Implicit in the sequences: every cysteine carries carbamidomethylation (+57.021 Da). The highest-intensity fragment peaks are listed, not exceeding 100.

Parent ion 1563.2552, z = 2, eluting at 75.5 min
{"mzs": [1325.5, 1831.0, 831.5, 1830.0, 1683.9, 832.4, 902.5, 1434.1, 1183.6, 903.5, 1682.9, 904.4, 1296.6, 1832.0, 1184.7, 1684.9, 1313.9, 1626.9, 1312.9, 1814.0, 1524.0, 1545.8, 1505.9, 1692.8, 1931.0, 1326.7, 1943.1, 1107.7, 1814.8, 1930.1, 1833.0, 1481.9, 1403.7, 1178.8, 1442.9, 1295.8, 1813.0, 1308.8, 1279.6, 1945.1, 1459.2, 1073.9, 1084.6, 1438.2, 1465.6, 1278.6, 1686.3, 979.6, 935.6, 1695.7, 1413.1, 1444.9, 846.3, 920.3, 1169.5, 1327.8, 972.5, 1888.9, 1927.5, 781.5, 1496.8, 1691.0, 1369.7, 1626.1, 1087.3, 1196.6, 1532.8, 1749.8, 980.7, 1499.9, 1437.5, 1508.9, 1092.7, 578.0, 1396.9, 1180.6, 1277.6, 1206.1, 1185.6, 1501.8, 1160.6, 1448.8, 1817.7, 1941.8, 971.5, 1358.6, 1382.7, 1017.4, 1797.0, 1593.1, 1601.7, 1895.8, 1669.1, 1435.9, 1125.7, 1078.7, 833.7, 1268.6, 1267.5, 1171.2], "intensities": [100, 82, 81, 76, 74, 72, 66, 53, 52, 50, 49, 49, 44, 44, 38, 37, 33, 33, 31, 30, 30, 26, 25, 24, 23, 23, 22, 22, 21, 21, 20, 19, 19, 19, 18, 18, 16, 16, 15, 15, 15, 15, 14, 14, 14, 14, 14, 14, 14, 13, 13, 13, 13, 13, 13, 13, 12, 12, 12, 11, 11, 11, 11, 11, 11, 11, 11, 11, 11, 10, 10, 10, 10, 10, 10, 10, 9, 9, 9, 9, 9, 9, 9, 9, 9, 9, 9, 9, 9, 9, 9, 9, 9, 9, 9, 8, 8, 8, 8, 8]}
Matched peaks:
m/z 831.5: y7
m/z 902.5: y8
m/z 979.6: b10-18
m/z 980.7: b10-18 isotope
m/z 1125.7: b12
m/z 1183.6: y11
m/z 1184.7: y11 isotope
m/z 1196.6: b13
m/z 1277.6: b14-18
m/z 1295.8: b14
m/z 1312.9: y12
m/z 1442.9: b15
m/z 1481.9: b16-18
m/z 1499.9: b16
m/z 1682.9: y16
m/z 1683.9: b18
m/z 1684.9: b18 isotope
m/z 1813.0: b19
m/z 1830.0: y17
m/z 1831.0: y17 isotope
What it could be:
#1 STAFLFSDGAGAAVFGPSEEPAIAPTQWGSR picked at isotope +1 | tentative, 45%
#2 STAFLFSDGAGAAVFGPSEEPAIAPTQ[Deamidated]WGSR | speculative, 35%
Observed mass: 3124.496 Da (M+1 peak)

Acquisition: The origin of the sample is Cutibacterium granulosum DSM 20700. Enzyme: trypsin. These are CID spectra acquired on Orbitrap Fusion Lumos. The fragment scans are low resolution (about ±0.5 m/z).